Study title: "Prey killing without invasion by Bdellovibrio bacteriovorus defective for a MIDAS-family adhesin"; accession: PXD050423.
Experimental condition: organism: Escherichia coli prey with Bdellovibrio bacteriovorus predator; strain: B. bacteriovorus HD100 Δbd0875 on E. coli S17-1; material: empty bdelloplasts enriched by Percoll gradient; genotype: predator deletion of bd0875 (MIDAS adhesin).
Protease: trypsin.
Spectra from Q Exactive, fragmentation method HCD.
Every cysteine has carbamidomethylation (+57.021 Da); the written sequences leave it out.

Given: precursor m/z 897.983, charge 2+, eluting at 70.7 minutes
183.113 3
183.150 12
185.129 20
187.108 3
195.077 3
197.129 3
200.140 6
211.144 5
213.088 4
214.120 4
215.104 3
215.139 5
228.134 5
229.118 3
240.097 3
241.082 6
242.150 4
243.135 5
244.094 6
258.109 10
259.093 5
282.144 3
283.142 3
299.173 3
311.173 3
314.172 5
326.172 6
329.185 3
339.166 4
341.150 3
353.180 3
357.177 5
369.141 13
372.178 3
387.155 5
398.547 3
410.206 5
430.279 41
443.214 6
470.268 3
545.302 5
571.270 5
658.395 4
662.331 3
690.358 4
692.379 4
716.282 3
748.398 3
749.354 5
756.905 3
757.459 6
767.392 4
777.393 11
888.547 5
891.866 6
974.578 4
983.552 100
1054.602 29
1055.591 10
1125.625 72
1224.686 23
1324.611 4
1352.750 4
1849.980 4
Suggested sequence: ALEEQVAAPEVIDAALR
Match confidence: 99%
Modified residues: none
Theoretical neutral mass: 1793.9523 Da
Matched intensity: 70%
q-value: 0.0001
Annotated peaks: y9+ (983.552), y11+ (1125.625), y4+ (430.279), y10+ (1054.602), y12+ (1224.686), b2+ (185.129), int EQ (258.109), int QV-CO (200.140), int EE-H2O (241.082), int PEV (326.172), y7+ (757.459), b4+ (443.214), int LE (243.135), b5+ (571.270), y5+ (545.302), int QV (228.134), b3+ (314.172), int EQV (357.177), int LE-CO (215.139), int EE (259.093), y6+ (658.395), int EQV-H2O (339.166), int VAA (242.150), y13+ (1352.750), int EV (229.118), int EQ-H2O (240.097), int QVA (299.173), int LEE (372.178)